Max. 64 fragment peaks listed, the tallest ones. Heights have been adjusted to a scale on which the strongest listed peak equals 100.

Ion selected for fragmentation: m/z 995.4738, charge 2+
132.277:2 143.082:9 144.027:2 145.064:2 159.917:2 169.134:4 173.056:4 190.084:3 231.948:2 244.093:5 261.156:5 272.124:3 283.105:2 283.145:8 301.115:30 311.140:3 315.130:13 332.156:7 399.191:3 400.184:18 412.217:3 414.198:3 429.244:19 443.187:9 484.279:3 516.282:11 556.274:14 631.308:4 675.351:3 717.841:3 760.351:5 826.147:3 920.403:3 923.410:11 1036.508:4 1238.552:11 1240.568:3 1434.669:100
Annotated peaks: y2+ at 261.156, y4+ at 429.244, y5+ at 516.282, y6+ at 631.308, y7+ at 760.351, y8+ at 923.410, y9+ at 1036.508, y11+ at 1238.552, y13+ at 1434.669, y13++ at 717.841, b1+ at 143.082, b3+ at 315.130, b4+ at 443.187, b5+ at 556.274, y4-NH3+ at 412.217, int(GD) at 173.056, int(DQ) at 244.093, int(GDQ) at 301.115, int(GDQL) at 414.198
Call: (carb)-VGDQLPVSDLYEDSPANK - 85%
Chemical formula: C85H132N22O33; Share of listed intensity explained: 78%; Cleavages seen: 12 of 17; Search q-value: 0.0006; Measured neutral mass: 1988.933 Da; Order not shown by the fragments: G2-D3, P6-V7, S8-D9, P15-A16, N17-K18

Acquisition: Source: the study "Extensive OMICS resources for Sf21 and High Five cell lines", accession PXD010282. The study's record names Spodoptera frugiperda and Trichoplusia ni. Sample details: strain: High Five; material: cells; extract: tryptic peptides, high pH reversed-phase prefractionated; method: MaxQuant Andromeda peak list, HCD FTMS. Enzyme: trypsin. Peaks come from MaxQuant's processed lists, in which most multiply charged fragments are given as 1+.